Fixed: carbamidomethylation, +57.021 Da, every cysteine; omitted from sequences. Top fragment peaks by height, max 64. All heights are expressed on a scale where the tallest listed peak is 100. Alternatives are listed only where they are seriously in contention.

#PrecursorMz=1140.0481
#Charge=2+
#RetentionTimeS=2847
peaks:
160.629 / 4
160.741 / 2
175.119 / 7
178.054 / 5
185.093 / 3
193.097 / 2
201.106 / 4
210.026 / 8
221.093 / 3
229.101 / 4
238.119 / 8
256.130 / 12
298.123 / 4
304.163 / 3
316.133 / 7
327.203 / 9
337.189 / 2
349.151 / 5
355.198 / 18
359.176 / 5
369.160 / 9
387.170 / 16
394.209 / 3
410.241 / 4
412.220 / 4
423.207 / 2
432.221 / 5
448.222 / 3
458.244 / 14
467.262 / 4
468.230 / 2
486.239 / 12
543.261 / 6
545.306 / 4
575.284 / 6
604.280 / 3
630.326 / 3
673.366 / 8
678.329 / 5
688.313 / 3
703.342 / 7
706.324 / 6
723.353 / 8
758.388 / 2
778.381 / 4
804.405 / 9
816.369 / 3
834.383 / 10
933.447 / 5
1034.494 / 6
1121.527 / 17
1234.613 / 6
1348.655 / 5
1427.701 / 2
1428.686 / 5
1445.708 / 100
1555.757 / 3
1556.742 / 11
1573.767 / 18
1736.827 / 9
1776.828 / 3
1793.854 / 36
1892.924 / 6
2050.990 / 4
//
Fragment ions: 175.119: y1 +R, 304.163: y2 +E, 432.221: y3 +Q, 545.306: y4 +L, 673.366: y6 +GA, 804.405: y7 +M, 933.447: y8 +E, 1034.494: y9 +T, 1121.527: y10 +S, 1234.613: y11 +L, 1348.655: y12 +N, 1445.708: y13 +P, 723.353: y13++, 1573.767: y14 +Q, 1736.827: y15 +Y, 1793.854: y16 +G, 1892.924: y17 +V, 2050.990: y19 +SA, 229.101: b2 +MP, 316.133: b3 +S, 387.170: b4 +A, 486.239: b5 +V, 543.261: b6 +G, 706.324: b7 +Y, 834.383: b8 +Q, 1427.701: y13-H2O, 1428.686: y13-NH3, 1555.757: y14-H2O, 1556.742: y14-NH3, 778.381: y14-H2O++, 1776.828: y16-NH3, 298.123: b3-H2O, 369.160: b4-H2O, 468.230: b5-H2O, 688.313: b7-H2O, 816.369: b8-H2O, 201.106: a2, 359.176: a4, 458.244: a5, 678.329: a7, 185.093: int PS, 193.097: int GY-CO, 221.093: int GY, 238.119: int PSA-H2O, 256.130: int PSA, 349.151: int GYQ, 355.198: int PSAV, 412.220: int PNLS, 448.222: int VGYQ, 575.284: int PSAVGY
Possible identities:
#1 MPSAVGYQPNLSTEMGALQER: 0.99
Elemental formula: C96H155N27O33S2 | Precursor mass error: +4.1 ppm | Explained intensity: 88% | Backbone bonds with an ion: 18 of 20 | Protein match: ATP synthase subunit beta (atpD, A0A0S4KNY5) | Stretches of unproven order: M1-P2, G16-A17

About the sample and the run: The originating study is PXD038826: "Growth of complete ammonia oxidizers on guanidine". In terms of species, the sample is from Candidatus Nitrospira inopinata. The protein sample was treated with trypsin for digestion. The peptide ions were fragmented by HCD; the mass spectrometer was Q Exactive HF.